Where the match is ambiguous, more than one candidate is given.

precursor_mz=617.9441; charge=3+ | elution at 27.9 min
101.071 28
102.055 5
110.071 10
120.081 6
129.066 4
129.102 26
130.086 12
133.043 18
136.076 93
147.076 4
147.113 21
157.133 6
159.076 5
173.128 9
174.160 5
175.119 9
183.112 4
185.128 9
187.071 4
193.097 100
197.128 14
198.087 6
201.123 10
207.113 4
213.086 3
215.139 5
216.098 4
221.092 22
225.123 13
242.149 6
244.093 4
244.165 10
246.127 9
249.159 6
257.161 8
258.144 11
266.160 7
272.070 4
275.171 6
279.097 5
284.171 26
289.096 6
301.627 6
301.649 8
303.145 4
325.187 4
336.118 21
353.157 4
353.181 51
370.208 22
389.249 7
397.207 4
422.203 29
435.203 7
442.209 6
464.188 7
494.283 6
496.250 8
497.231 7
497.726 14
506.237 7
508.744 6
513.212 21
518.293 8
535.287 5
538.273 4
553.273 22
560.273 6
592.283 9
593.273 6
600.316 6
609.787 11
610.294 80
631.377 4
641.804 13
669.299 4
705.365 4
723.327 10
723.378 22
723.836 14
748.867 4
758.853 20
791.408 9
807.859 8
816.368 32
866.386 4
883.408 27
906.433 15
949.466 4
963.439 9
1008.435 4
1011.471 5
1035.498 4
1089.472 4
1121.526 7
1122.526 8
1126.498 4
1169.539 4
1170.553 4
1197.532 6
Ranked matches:
  GYDAYYRPC[Carbamidomethyl]LSAC[Carbamidomethyl]QK (confidence 0.99)
PTMs: carbamidomethylation on C9 and carbamidomethylation on C13
Theoretical neutral mass: 1850.8080 Da
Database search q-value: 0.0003
Observed mass: 1850.810 Da
Residues whose order the peaks leave open: G1-Y2, A4-Y5, C9-L10
Labelled peaks: 147.113 -> y1 +K, 275.171 -> y2 +Q, 435.203 -> y3 +C[Carbamidomethyl], 506.237 -> y4 +A, 593.273 -> y5 +S, 866.386 -> y7 +C[Carbamidomethyl]L, 963.439 -> y8 +P, 560.273 -> y9++ +R, 641.804 -> y10++ +Y, 758.853 -> y12++ +AY, 816.368 -> y13++ +D, 221.092 -> b2 +GY, 336.118 -> b3 +D, 129.102 -> y1-H2O, 130.086 -> y1-NH3, 257.161 -> y2-H2O, 258.144 -> y2-NH3, 807.859 -> y13-NH3++, 193.097 -> a2, 101.071 -> immonium Q, 133.043 -> immonium C(cam), 136.076 -> immonium Y

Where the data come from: Sample: Xenopus laevis. The study characterises the protein composition of calvaria (frontoparietal) bone from metamorphic Xenopus laevis tadpoles, to compare variation between sister proteins produced by gene duplication. Bone matrix proteins were extracted sequentially with guanidine (E1) and then EDTA (E2) and analysed by shotgun proteomics. Sample conditions: material: calvaria bone (frontoparietal); time: stage NF60 (metamorphic tadpole). The proteins were cleaved with trypsin. Instrument used: Q Exactive HF-X. Fragmentation used: HCD.